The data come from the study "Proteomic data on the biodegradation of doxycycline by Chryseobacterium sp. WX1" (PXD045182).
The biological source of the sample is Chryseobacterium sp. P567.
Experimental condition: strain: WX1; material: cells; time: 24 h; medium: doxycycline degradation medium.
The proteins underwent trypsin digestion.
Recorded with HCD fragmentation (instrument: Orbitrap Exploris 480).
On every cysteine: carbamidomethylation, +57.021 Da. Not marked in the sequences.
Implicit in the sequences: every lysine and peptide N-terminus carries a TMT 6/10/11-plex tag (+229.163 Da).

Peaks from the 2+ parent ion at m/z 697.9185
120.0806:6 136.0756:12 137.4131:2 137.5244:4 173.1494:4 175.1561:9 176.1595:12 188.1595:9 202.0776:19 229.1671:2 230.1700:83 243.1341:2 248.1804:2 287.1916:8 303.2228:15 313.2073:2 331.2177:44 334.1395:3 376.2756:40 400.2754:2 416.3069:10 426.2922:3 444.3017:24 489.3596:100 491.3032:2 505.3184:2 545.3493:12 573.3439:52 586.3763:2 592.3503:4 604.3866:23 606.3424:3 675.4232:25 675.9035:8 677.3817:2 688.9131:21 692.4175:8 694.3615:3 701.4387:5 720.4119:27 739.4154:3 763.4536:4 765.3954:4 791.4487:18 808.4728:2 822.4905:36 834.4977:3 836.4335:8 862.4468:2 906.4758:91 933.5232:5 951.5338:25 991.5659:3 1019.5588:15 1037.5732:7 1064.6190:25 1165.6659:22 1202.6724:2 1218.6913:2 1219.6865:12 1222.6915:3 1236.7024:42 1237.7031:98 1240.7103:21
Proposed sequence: TLEFADLK (confident, 99%)
Formula: C59[13C]8H109N11[15N]2O18
Calculated mass: 1393.8223 Da
Backbone bonds with an ion: 7 of 7
Precursor neutral mass: 1393.822 Da
Interpreted peaks: 489.3596 = y2 | 906.4758 = b6 | 230.1700 = whole tag | 573.3439 = b3 | 331.2177 = b1 | 376.2756 = y1 | 822.4905 = y5 | 720.4119 = b4 | 675.4232 = y4 | 1064.6190 = y7 | 951.5338 = y6 | 444.3017 = b2 | 604.3866 = y3 | 688.9131 = parent-18^2 | 791.4487 = b5 | 303.2228 = a1 | 1019.5588 = b7 | 545.3493 = a3 | 416.3069 = a2 | 692.4175 = a4 | 120.0806 = imm. F | 933.5232 = y6-18 | 763.4536 = a5 | 426.2922 = b2-18 | 991.5659 = a7 | 334.1395 = int FAD | 243.1341 = int LE | 586.3763 = y3-18